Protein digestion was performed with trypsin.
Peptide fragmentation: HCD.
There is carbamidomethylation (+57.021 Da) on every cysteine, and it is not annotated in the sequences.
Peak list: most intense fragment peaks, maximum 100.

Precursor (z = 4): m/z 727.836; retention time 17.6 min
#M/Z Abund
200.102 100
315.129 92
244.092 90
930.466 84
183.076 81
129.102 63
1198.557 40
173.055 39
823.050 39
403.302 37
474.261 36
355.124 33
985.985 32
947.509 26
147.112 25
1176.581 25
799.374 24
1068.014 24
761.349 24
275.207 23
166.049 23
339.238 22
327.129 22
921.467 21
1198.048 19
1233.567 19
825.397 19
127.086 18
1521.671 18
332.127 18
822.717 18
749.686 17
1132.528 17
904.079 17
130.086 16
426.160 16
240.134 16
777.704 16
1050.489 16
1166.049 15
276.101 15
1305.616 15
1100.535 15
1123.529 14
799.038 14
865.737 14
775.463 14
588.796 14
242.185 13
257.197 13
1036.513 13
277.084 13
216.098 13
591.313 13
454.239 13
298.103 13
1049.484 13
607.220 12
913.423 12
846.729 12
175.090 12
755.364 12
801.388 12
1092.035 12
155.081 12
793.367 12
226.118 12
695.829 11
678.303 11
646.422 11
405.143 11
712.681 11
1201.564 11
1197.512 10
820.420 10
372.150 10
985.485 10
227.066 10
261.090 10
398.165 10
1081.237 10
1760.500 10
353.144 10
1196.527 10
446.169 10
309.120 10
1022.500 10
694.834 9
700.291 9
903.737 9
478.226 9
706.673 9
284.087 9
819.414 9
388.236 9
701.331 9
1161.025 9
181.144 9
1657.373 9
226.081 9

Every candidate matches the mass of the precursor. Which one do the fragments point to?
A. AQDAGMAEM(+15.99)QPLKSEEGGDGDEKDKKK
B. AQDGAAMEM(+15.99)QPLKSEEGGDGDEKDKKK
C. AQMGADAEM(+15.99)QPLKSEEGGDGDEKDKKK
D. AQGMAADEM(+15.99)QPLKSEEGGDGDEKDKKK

Final answer: B, AQDGAAMEM(+15.99)QPLKSEEGGDGDEKDKKK.

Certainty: confident
What each peak is:
- y1-H2O, 129.102
- y1-NH3, 130.086
- y1, 147.112
- int. DG, 173.055
- b2-NH3, 183.076
- b2, 200.102
- int. QD-CO, 216.098
- int. QP, 226.118
- int. LK, 242.185
- int. QD, 244.092
- y2-H2O, 257.197
- int. ME, 261.090
- y2, 275.207
- int. M(+15.99)Q, 276.101
- int. EM(+15.99), 277.084
- b3-NH3, 298.103
- b3, 315.129
- int. AME, 332.127
- int. PLK, 339.238
- b4-NH3, 355.124
- b4, 372.150
- y6++, 388.236
- y3, 403.302
- int. EM(+15.99)Q, 405.143
- b5-NH3, 426.160
- y8++, 474.261
- y11++, 588.796
- y5, 646.422
- y20+++, 755.364
- y14++, 761.349
- y6, 775.463
- y21+++, 799.038
- y21+++ iso1, 799.374
- y22+++, 822.717
- y22+++ iso1, 823.050
- y15++, 825.397
- y25+++, 903.737
- y25+++ iso1, 904.079
- y17-H2O++, 921.467
- y17++, 930.466
- y8, 947.509
- y18-H2O++, 985.485
- y18-NH3++, 985.985
- y19++, 1068.014
- y20-CH4SO++, 1100.535
- y20-H2O++, 1123.529
- y20++, 1132.528
- y21-CH4SO++, 1166.049
- y11, 1176.581
- y21++, 1198.048
- y21++ iso1, 1198.557
- y22++, 1233.567
- y12, 1305.616